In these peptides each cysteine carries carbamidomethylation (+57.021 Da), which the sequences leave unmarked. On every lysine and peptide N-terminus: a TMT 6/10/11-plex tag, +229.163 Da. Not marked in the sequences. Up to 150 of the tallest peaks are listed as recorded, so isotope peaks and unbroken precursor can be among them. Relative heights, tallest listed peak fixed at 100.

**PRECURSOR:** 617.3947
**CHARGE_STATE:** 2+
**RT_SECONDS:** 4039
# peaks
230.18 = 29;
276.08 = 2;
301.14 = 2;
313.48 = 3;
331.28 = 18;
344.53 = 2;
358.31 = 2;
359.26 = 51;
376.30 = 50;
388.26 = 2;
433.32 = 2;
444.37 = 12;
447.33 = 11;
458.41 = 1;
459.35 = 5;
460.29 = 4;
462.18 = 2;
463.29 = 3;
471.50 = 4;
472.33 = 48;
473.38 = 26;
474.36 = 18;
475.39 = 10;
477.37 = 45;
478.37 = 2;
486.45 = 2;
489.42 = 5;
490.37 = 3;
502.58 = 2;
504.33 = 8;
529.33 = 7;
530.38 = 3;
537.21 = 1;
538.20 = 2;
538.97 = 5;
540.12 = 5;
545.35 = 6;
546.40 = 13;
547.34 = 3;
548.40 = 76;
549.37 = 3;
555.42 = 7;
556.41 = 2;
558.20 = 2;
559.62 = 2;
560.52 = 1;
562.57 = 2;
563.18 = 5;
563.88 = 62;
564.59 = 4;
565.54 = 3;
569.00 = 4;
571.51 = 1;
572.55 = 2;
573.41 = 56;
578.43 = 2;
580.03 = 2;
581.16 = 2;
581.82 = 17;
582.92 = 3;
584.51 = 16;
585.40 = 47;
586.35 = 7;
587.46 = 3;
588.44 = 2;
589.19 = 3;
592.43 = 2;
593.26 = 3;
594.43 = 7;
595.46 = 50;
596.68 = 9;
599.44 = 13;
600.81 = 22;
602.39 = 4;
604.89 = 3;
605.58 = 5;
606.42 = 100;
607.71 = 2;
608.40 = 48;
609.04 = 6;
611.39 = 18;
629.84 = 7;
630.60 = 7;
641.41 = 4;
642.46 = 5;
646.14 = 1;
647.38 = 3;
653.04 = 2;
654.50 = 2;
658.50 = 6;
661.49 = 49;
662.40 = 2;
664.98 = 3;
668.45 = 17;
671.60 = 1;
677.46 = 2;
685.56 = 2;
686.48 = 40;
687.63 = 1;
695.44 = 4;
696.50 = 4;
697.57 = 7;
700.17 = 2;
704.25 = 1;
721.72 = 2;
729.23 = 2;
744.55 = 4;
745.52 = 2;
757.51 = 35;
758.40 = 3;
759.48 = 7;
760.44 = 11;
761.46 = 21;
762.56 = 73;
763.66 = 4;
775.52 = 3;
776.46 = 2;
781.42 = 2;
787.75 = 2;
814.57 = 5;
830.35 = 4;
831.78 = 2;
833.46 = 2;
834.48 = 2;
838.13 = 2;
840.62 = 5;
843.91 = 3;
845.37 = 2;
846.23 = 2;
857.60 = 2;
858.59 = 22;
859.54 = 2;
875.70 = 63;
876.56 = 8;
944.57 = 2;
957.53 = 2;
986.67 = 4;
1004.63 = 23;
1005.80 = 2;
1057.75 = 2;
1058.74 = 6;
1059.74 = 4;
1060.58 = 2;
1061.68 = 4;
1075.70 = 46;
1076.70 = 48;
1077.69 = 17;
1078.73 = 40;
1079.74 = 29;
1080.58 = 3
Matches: {"ELTIATK": "99%"}
PTMs: only the fixed ones
Molecular formula: C50[13C]8H102N10[15N]2O16
Calculated monoisotopic mass: 1232.7746 Da
Share of listed intensity explained: 44%
Bonds covered: 6 of 6
Source protein: Brefeldin A-inhibited guanine nucleotide-exchange protein 2 (ARFGEF2, Q9Y6D5)
Protein's organism: Homo sapiens
Order not fixed by the main ion series: none
Assignments: 331.28 (a1) | 359.26 (b1) | 376.30 (y1) | 444.37 (a2) | 459.35 (y2-H2O) | 472.33 (b2) | 477.37 (y2) | 478.37 (y2+i) | 545.35 (a3) | 548.40 (y3) | 549.37 (y3+i) | 555.42 (b3-H2O) | 556.41 (b3-H2O+i) | 573.41 (b3) | 608.40 (precursor-H2O²⁺) | 661.49 (y4) | 662.40 (y4+i) | 668.45 (b4-H2O) | 686.48 (b4) | 687.63 (b4+i) | 744.55 (y5-H2O) | 757.51 (b5) | 758.40 (b5+i) | 762.56 (y5) | 763.66 (y5+i) | 840.62 (b6-H2O) | 857.60 (y6-H2O) | 858.59 (b6) | 859.54 (b6+i) | 875.70 (y6) | 876.56 (y6+i)

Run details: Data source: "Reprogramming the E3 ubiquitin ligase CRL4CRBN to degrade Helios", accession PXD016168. The analysed material came from Homo sapiens. Proteolysis was carried out with trypsin. The spectra come from Orbitrap Fusion Lumos, and fragmentation was by CID. Fragments were measured at unit resolution, so match them within 0.5 m/z.